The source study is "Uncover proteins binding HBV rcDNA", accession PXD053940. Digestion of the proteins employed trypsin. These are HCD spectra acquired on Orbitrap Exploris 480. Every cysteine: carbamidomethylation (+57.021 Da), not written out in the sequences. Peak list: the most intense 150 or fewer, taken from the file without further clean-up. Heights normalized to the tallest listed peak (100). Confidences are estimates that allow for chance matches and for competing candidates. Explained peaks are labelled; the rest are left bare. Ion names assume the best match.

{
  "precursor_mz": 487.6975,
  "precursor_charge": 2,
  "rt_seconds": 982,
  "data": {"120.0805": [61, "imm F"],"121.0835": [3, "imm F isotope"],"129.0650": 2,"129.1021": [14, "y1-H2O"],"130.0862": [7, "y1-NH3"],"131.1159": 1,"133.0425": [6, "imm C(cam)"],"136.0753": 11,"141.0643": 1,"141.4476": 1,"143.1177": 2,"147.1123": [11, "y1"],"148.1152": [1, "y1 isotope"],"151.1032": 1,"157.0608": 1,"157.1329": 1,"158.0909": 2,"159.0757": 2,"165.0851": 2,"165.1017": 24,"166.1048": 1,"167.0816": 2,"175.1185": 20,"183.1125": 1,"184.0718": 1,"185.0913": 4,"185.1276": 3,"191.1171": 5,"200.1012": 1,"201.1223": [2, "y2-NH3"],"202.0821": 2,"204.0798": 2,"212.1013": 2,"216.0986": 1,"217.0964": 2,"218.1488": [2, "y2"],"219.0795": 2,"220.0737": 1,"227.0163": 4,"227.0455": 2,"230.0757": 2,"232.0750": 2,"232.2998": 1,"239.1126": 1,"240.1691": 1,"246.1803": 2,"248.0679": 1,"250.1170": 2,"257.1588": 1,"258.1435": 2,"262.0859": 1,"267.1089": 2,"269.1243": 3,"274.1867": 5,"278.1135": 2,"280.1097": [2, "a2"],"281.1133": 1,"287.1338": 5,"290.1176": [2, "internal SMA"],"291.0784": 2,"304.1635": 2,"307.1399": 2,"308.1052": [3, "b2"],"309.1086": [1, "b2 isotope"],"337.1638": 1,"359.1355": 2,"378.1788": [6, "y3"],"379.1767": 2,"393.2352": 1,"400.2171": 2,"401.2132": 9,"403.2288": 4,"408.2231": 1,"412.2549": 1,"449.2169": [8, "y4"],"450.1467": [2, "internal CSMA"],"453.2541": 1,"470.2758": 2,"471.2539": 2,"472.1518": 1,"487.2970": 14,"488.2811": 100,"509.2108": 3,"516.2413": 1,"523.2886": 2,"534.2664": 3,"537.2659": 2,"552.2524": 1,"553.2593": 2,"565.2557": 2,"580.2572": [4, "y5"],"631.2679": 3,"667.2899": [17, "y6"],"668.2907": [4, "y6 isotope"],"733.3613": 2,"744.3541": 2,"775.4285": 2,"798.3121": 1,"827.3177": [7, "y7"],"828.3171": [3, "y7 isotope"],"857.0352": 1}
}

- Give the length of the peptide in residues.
  The peptide is 8 residues long.

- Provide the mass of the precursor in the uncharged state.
  M = (m/z − 1.00728) × 2 = 973.380 Da.

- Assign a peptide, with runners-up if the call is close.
  FCSMACAK (very high)